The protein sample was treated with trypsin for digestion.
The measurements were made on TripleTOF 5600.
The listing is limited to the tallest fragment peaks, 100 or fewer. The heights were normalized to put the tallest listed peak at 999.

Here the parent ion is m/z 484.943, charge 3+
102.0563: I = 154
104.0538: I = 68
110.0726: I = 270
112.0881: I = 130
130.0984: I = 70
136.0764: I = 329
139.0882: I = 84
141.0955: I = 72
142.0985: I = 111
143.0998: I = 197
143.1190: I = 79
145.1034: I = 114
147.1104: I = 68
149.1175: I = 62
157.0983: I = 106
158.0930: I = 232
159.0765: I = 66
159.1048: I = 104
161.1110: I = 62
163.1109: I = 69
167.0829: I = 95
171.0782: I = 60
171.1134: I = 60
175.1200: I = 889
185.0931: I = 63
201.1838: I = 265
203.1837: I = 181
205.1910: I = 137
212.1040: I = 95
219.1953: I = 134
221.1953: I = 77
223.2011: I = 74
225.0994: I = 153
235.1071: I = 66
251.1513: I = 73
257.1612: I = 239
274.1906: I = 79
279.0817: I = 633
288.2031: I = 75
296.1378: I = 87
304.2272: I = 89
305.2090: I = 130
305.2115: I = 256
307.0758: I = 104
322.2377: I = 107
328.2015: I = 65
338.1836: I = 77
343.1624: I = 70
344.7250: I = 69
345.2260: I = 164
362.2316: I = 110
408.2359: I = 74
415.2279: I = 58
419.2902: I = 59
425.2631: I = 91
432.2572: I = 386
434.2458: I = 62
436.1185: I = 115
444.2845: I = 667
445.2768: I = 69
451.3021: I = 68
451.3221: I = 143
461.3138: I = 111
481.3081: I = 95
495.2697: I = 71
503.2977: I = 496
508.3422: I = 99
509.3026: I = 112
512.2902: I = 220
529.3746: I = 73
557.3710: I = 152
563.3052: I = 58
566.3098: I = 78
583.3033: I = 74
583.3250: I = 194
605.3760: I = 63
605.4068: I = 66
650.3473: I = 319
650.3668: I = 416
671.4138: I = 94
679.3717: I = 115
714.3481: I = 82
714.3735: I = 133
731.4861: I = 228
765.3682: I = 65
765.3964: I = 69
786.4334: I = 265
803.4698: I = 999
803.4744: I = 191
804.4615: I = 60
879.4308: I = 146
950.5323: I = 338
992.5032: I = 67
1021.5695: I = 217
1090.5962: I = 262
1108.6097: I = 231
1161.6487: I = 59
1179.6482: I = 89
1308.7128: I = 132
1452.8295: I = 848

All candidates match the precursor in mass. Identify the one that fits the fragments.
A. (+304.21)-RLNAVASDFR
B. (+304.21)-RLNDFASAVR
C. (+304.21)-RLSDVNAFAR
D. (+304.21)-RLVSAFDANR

B.

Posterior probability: 99%
Identified fragments:
mz,ion
175.12,y_1+
274.19,y_2+
345.23,y_3+
432.26,y_4+
503.30,y_5+
650.37,y_6+
765.40,y_7+
879.43,y_8+
992.50,y_9+
461.31,b_1+
344.73,b_3++
803.47,b_4+
950.53,b_5+
1021.57,b_6+
1108.61,b_7+
1179.65,b_8+
158.09,y_1-NH3+
257.16,y_2-NH3+
328.20,y_3-NH3+
415.23,y_4-NH3+
557.37,b_2-NH3+
671.41,b_3-NH3+
786.43,b_4-NH3+
1090.60,b_7-H2O+
1161.65,b_8-H2O+
1452.83,p+
343.16,internal LND
112.09,imm R-NH3
305.21,whole tag